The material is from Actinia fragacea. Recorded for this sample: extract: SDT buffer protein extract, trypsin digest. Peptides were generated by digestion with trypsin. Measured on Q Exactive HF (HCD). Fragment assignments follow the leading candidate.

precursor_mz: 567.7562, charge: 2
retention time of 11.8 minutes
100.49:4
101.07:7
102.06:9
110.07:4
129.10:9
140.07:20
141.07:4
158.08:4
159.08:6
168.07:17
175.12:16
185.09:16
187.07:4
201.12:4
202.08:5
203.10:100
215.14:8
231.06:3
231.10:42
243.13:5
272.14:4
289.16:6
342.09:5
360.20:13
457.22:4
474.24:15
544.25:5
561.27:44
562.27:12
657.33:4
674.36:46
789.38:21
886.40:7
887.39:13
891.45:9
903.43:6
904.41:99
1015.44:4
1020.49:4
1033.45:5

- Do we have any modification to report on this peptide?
  Yes, this peptide carries deamidation on N3.

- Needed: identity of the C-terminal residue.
  Arginine, written R.

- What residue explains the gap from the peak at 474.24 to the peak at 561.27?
  Measured gap 87.03 versus residue mass 87.03: a match to serine (S).

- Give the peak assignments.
  102.06 is E immonium, 175.12 is y1, 201.12 is internal LS, 202.08 is internal SN, 203.10 is a2, 231.06 is internal N[+0.9840]D, 231.10 is b2, 272.14 is y2-NH3, 289.16 is y2, 360.20 is y3, 457.22 is y4-NH3, 474.24 is y4, 544.25 is y5-NH3, 561.27 is y5, 657.33 is y6-NH3, 674.36 is y6, 789.38 is y7, 886.40 is y8-H2O, 887.39 is y8-NH3, 904.41 is y8, 1015.44 is y9-H2O, 1033.45 is y9

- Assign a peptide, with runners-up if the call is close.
  #1 TEN[+0.9840]DLSNANR (99%)

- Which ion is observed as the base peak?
  The annotation at m/z 203.10 is a2, which stands for the first 2 residues (TE), charge 1+, minus CO.